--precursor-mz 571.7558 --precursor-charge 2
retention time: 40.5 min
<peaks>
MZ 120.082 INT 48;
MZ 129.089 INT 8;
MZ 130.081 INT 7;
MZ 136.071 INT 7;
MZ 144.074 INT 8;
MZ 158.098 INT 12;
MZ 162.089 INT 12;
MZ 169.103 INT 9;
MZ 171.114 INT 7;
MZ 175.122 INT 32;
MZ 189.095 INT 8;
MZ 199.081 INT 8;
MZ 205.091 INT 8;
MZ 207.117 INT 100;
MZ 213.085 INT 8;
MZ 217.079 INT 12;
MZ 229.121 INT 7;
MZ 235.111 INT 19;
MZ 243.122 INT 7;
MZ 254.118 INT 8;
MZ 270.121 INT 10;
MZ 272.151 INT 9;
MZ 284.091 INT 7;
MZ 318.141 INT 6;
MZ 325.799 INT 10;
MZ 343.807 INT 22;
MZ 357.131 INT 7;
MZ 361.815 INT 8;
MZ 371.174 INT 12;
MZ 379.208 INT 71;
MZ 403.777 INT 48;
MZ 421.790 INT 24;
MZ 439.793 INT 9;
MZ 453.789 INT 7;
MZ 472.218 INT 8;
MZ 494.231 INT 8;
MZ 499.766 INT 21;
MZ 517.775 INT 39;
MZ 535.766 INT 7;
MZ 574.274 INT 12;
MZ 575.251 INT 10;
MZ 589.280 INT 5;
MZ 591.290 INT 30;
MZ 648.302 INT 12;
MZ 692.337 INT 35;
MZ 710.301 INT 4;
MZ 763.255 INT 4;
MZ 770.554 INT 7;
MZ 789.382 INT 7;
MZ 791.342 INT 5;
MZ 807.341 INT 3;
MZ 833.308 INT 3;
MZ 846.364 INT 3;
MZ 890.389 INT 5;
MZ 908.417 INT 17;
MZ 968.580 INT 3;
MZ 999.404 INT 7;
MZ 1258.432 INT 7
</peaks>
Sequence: SFTDTPDGFR (very high)
Formula: C50H71N13O18; Mass error: -6.1 ppm; Cleavages seen: 6 of 9; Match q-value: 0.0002; Source protein: GTPase Era (era, Q8NNB9); Position in protein: 2-11; Protein's organism: Corynebacterium glutamicum; Neutral mass: 1141.497 Da; Residues the ladder does not order: S1-F2, T3-D4, G8-F9
Fragment assignments: imm. F = 120.082, y1 = 175.122, a2 = 207.117, b2 = 235.111, b3-H2O = 318.141, y3 = 379.208, y4 = 494.231, y5 = 591.290, y6 = 692.337, y8-H2O = 890.389, y8 = 908.417

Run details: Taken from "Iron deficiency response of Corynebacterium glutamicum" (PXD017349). The biological source of the sample is Corynebacterium glutamicum ATCC 13032. Cells disrupted by bead beating; soluble proteins digested in solution with trypsin; ultrafiltered through a 10 kDa filter; nanoLC-MS/MS shotgun (DDA) and SWATH-MS on a TripleTOF 6600. The sample: strain: ATCC 13032; genotype: wild type; material: cells; medium: glucose minimal medium; time: late exponential phase; treatment: regular iron; dose: 36 µM iron. The sample was digested using trypsin. MS/MS acquired on TripleTOF 6600.